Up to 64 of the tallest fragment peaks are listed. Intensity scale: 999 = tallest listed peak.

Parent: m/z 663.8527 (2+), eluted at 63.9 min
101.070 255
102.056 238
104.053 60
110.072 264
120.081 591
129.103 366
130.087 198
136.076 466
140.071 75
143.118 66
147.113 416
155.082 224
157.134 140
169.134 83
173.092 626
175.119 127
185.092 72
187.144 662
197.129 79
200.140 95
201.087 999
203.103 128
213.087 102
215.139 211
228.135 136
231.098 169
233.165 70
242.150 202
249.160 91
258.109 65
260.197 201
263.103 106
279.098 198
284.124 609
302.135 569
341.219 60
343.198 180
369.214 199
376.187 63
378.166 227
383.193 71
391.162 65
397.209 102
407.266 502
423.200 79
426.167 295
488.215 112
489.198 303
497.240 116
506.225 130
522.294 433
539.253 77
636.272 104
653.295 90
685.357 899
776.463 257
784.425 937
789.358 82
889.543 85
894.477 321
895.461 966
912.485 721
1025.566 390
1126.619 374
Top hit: AETLQVYDFLK 0.99
Theoretical neutral mass: 1325.6867 Da; Precursor mass error: +3.1 ppm; Intensity explained: 83%; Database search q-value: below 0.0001; Source protein: Ribosomal RNA small subunit methyltransferase A (rsmA, A0A0B7GT92); Location: 268-278
Interpreted peaks:
mz,ion
147.113,y1
260.197,y2
407.266,y3
522.294,y4
685.357,y5
784.425,y6
912.485,y7
1025.566,y8
1126.619,y9
201.087,b2
302.135,b3
129.103,y1-H2O
130.087,y1-NH3
894.477,y7-H2O
895.461,y7-NH3
284.124,b3-H2O
397.209,b4-H2O
173.092,a2
187.144,internal TL-CO
197.129,internal TL-H2O
200.140,internal QV-CO
203.103,internal ET-CO
213.087,internal ET-H2O
215.139,internal TL
228.135,internal QV
231.098,internal ET
242.150,internal LQ
263.103,internal DF
279.098,internal YD
341.219,internal LQV
343.198,internal TLQ
376.187,internal DFL
378.166,internal VYD
426.167,internal YDF
506.225,internal QVYD
539.253,internal YDFL
101.070,immonium Q
102.056,immonium E
120.081,immonium F
136.076,immonium Y

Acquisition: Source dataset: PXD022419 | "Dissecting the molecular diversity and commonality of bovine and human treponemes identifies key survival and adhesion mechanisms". Conditions of this sample: organism: Treponema phagedenis; material: cell pellet. The protease used was trypsin. Tandem mass spectra were obtained on Q Exactive.